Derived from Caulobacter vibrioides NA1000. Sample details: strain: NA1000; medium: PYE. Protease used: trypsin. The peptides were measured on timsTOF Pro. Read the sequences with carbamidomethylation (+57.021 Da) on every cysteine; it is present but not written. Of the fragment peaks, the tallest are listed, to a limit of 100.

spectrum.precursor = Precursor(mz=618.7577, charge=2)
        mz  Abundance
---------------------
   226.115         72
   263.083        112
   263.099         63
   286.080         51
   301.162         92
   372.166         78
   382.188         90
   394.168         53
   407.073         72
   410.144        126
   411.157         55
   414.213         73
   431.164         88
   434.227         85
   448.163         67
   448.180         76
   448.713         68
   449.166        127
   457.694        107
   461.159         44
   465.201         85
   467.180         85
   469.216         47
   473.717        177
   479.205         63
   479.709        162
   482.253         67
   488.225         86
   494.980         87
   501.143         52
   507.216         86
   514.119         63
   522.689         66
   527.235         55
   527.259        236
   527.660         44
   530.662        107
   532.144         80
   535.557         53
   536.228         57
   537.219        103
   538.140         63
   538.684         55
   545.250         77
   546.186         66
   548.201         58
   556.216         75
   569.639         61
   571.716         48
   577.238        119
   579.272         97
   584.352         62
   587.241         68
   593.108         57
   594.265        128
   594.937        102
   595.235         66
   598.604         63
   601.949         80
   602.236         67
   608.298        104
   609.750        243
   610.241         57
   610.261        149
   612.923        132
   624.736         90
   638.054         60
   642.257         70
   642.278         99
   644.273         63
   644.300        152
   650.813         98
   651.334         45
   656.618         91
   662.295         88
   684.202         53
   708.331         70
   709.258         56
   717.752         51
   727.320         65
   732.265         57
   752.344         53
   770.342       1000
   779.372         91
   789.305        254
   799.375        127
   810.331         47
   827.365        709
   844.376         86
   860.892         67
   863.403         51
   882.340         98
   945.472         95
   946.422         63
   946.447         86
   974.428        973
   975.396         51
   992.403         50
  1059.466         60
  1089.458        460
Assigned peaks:
ion	m/z
y_2	263.083
y_4	467.180
y_5	595.235
b_3	301.162
b_5	527.259
b_6	642.278
b_7	770.342
b_8	827.365
b_9	974.428
b_10	1089.458
y_4-H2O	449.166
b_7-H2O	752.344
b_8-NH3	810.331
b_9-NH3++	479.205
b_10-H2O++	536.228
p-H2O++	609.750
p-NH3++	610.241
int(DQGF)	448.180
Candidate: GSRPEDQGFDE [0.99]
Mods: none
Molecular formula: C50H73N15O22
Mass error: -3.7 ppm
Protein match: Arylsulfatase family protein (CCNA_01230, A0A0H3C7G1)
Protein positions: 207-217
Neutral mass: 1235.501 Da